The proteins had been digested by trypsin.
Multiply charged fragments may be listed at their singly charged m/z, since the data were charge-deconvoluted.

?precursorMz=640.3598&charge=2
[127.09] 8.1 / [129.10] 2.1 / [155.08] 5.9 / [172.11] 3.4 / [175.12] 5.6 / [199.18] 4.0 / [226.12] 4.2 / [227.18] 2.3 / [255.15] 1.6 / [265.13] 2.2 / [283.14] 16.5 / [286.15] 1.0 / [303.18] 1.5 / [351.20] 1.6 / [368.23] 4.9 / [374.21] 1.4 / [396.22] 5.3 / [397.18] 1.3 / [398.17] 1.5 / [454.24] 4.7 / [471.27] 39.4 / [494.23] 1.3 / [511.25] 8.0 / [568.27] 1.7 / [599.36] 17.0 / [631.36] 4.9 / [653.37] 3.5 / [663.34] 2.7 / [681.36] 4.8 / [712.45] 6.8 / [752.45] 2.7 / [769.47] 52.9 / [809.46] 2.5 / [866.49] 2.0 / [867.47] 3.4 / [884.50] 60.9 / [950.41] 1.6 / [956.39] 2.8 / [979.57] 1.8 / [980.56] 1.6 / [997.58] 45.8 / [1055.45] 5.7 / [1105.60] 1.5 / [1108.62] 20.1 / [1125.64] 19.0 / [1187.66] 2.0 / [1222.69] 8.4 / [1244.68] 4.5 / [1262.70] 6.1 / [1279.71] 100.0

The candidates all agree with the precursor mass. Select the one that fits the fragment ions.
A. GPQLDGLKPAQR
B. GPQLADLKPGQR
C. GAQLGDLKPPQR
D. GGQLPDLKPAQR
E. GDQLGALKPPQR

Candidate A. How many b and y ions does each candidate match? 19 for A, 10 for B, 4 for C, 11 for D and 4 for E.

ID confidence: firm
Ions assigned: 1279.71 (p+), 884.50 (y8+), 769.47 (y7+), 997.58 (y9+), 471.27 (y4+), 1108.62 (y10-NH3+), 1125.64 (y10+), 599.36 (y5+), 283.14 (b3+), 1222.69 (y11+), 127.09 (a2+), 511.25 (b5+), 712.45 (y6+), 155.08 (b2+), 175.12 (y1+), 396.22 (b4+), 368.23 (a4+), 631.36 (p-H2O++), 681.36 (b7+), 454.24 (y4-NH3+), 226.12 (internal PQ), 653.37 (a7+), 867.47 (y8-NH3+), 663.34 (b7-H2O+), 752.45 (y7-NH3+), 809.46 (b8+), 265.13 (b3-H2O+), 866.49 (y8-H2O+), 979.57 (y9-H2O+), 568.27 (b6+), 980.56 (y9-NH3+), 255.15 (a3+), 1105.60 (b11+), 303.18 (y2+), 374.21 (y3+), 494.23 (b5-NH3+)